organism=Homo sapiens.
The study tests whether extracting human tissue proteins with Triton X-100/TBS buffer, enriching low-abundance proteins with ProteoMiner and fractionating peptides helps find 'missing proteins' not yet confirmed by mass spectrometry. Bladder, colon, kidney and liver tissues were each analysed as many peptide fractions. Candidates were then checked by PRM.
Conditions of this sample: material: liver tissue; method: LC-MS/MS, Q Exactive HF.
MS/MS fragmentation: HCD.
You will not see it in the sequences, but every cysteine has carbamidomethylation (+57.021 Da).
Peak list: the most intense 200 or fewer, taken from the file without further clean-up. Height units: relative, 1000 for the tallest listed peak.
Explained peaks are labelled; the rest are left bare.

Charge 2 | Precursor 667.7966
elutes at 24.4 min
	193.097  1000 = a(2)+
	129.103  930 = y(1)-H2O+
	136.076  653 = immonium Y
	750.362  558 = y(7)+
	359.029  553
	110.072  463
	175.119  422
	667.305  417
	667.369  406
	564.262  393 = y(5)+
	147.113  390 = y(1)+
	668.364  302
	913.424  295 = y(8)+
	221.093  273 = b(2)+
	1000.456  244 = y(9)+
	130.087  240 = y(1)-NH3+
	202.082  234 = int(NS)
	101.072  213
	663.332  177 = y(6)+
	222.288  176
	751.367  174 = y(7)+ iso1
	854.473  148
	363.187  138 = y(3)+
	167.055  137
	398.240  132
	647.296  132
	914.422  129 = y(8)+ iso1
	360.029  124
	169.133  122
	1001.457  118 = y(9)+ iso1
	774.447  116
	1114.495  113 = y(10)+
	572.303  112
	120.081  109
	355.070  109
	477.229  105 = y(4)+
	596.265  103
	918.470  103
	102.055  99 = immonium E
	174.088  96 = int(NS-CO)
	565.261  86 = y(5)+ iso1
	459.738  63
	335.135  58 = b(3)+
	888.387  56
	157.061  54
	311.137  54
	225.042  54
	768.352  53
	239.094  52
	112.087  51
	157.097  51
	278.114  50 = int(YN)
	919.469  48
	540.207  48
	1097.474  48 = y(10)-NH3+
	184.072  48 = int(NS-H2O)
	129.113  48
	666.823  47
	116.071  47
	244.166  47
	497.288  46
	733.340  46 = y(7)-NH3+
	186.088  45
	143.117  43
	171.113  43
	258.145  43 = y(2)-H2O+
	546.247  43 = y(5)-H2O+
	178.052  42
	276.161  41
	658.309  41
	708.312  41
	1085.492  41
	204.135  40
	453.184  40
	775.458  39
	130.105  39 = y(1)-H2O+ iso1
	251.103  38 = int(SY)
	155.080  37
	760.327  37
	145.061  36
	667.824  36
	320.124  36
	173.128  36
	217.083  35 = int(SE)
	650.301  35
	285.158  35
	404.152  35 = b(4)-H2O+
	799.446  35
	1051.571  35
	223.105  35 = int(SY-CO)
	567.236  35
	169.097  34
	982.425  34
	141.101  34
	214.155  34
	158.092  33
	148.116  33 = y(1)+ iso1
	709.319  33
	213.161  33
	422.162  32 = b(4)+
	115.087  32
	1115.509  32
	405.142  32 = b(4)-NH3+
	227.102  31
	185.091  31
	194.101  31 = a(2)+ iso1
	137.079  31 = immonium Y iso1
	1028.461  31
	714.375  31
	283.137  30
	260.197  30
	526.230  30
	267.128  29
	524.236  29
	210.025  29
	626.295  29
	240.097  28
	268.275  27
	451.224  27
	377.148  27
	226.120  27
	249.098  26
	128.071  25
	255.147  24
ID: GYNSYSVSNSEK, 99%
PTMs: none
Monoisotopic mass: 1333.5786 Da
Precursor mass error: +0.0 ppm
Bond coverage: 9 of 11
From protein: Cathepsin B (CTSB, P07858)
Organism: Homo sapiens
Neutral mass: 1333.579 Da